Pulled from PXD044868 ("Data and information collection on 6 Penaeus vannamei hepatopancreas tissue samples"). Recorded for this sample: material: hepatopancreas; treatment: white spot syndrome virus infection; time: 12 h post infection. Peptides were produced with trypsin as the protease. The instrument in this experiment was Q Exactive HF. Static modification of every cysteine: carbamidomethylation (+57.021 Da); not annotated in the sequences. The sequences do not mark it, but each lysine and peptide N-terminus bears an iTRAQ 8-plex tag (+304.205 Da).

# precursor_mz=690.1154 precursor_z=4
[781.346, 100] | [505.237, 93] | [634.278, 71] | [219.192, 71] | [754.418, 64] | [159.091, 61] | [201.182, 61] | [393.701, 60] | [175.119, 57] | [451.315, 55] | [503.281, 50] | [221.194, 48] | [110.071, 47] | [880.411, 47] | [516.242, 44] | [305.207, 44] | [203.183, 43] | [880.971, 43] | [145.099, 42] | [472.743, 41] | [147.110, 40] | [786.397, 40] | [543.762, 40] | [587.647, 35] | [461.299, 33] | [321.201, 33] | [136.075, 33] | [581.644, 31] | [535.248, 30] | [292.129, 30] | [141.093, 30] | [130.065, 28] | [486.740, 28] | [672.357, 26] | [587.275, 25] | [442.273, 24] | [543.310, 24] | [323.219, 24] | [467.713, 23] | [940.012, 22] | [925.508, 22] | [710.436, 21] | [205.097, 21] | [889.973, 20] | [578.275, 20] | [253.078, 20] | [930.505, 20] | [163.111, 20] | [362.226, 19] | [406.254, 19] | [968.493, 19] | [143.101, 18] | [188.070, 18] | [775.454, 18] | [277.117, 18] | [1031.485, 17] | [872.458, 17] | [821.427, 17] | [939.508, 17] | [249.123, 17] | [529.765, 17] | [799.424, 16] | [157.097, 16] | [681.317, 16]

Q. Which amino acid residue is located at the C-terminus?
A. Arginine, written R.

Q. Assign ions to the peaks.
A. 175.119 y1 +R, 505.237 y5, 634.278 y6 +E, 781.346 y7 +F, 880.411 y8 +V, 442.273 b1 +H, 799.424 b4 +LEN[+0.9840], 754.418 b7(2+) +KFE, 503.281 b7(3+), 889.973 b10(2+) +PSS, 939.508 b11(2+) +V, 681.317 y13-18(2+), 880.971 b10-18(2+), 930.505 b11-18(2+), 110.071 immonium H, 940.012 b11(2+)+i

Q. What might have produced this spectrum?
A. HLEN[+0.9840]KFEPSSVVFEGSADR
How sure: good, 95%

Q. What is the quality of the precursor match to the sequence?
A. Calc. m/z 690.1130, error +3.4 ppm.

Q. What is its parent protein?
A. Protein disulfide-isomerase (C7M84_004883, A0A423TJ95), residues 202 to 220.

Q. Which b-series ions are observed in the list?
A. b1, b4, b7, b10 and b11.